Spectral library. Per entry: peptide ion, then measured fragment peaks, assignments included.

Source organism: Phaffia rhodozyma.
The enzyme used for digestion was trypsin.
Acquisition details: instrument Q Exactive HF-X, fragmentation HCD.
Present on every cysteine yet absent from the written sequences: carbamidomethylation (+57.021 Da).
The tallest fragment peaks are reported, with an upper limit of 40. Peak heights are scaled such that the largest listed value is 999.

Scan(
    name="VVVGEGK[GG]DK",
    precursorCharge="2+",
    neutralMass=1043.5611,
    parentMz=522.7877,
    ms2={
    110.071: 108,
    129.102: (999, "y1-H2O"),
    130.086: (148, "y1-NH3"),
    147.113: (306, "y1"),
    158.092: 131,
    167.055: 112,
    171.149: (480, "a2"),
    175.119: 225,
    183.077: 105,
    186.087: 175,
    187.108: 75,
    189.087: 97,
    199.144: (368, "b2"),
    200.103: 177,
    209.093: 89,
    226.119: 180,
    229.129: 87,
    243.145: 89,
    260.197: 88,
    297.155: 83,
    299.062: 146,
    300.062: 168,
    301.059: 349,
    303.055: 83,
    346.973: 78,
    375.207: 192,
    413.712: 90,
    513.784: (263, "parent-H2O(2+)"),
    561.299: (81, "y4"),
    673.389: 223,
    730.409: 332,
    732.362: 118,
    747.363: (330, "y6"),
    784.391: 88,
    801.444: 358,
    845.449: 175,
    846.432: (450, "y7"),
    897.483: 84,
    898.468: (81, "b8"),
    915.489: 480
}
)
Probability: 99%

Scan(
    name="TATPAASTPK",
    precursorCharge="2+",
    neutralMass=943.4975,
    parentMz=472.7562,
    ms2={
    129.102: (87, "y1-H2O"),
    141.102: (55, "PA-CO internal"),
    145.097: (546, "a2"),
    147.113: (61, "y1"),
    153.102: 50,
    169.097: (75, "PA internal"),
    171.113: (55, "TP-CO internal"),
    173.092: (859, "b2"),
    175.119: 63,
    181.097: (62, "TP-H2O internal"),
    199.108: (57, "TP internal"),
    226.155: (63, "y2-H2O"),
    227.175: 44,
    228.134: 126,
    229.118: 67,
    240.134: (77, "PAA internal"),
    244.165: (263, "y2"),
    246.181: 85,
    252.134: 62,
    274.139: (214, "b3"),
    285.134: 43,
    336.189: (800, "y7(2+)"),
    345.213: (66, "y3"),
    377.708: (239, "y8-H2O(2+)"),
    379.196: 51,
    379.684: 76,
    386.714: (162, "y8(2+)"),
    392.192: 58,
    410.203: 125,
    413.226: (84, "y9-H2O(2+)"),
    428.213: (97, "PAAST internal"),
    432.245: (69, "y4"),
    463.751: (68, "parent-H2O(2+)"),
    503.282: (216, "y5"),
    511.250: 57,
    574.319: (324, "y6"),
    635.351: 50,
    671.372: (999, "y7"),
    758.361: 45,
    772.419: (247, "y8")
}
)
Probability: 99%

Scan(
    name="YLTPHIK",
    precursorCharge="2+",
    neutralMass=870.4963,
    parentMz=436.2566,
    ms2={
    110.072: (139, "imm(H)"),
    120.081: 75,
    129.102: (134, "y1-H2O"),
    130.086: (50, "y1-NH3"),
    136.076: (999, "imm(Y)"),
    141.102: 39,
    147.113: (101, "y1"),
    149.023: 36,
    171.113: (56, "TP-CO internal"),
    173.129: 52,
    175.119: 178,
    183.149: 43,
    185.165: 57,
    199.108: (34, "TP internal"),
    207.113: 87,
    213.159: 41,
    217.623: 43,
    221.128: 239,
    223.155: (81, "HI-CO internal"),
    235.119: (146, "PH internal"),
    249.159: (499, "a2"),
    251.150: (153, "HI internal"),
    260.197: (62, "y2"),
    277.154: (135, "b2"),
    282.168: 39,
    318.155: (50, "TPH-H2O internal"),
    336.166: (49, "TPH internal"),
    345.224: 256,
    348.203: (35, "PHI internal"),
    369.224: 61,
    397.255: (228, "y3"),
    414.739: 35,
    449.250: (42, "LTPH internal"),
    492.291: 79,
    494.308: (210, "y4"),
    577.345: (88, "y5-H2O"),
    595.356: (222, "y5"),
    608.824: 35,
    690.427: (45, "y6-H2O"),
    708.442: (100, "y6")
}
)
Probability: 99%

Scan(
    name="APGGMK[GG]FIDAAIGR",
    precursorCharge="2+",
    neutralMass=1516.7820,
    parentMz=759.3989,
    ms2={
    120.081: (59, "imm(F)"),
    136.076: 108,
    141.102: (124, "a2"),
    169.097: (74, "b2"),
    173.128: 110,
    175.119: (132, "y1"),
    187.144: 999,
    201.123: 100,
    215.139: 231,
    232.140: (121, "y2"),
    272.160: 96,
    278.113: 66,
    288.203: 68,
    299.062: 173,
    338.181: 57,
    359.028: 91,
    387.270: 56,
    415.036: 56,
    416.260: (58, "y4"),
    480.172: 68,
    487.298: (225, "y5"),
    500.355: 77,
    552.811: (57, "y9(2+)"),
    593.256: 63,
    602.325: (154, "y6"),
    608.388: 77,
    609.371: 212,
    675.351: (56, "y12(2+)"),
    715.412: (147, "y7"),
    723.879: (454, "y13(2+)"),
    741.878: 60,
    750.389: (65, "parent-H2O(2+)"),
    862.478: (306, "y8"),
    883.534: 63,
    970.571: 92,
    998.432: 57,
    999.432: 117,
    1099.610: 107,
    1104.613: (139, "y9"),
    1349.698: (160, "y12")
}
)
Probability: 99%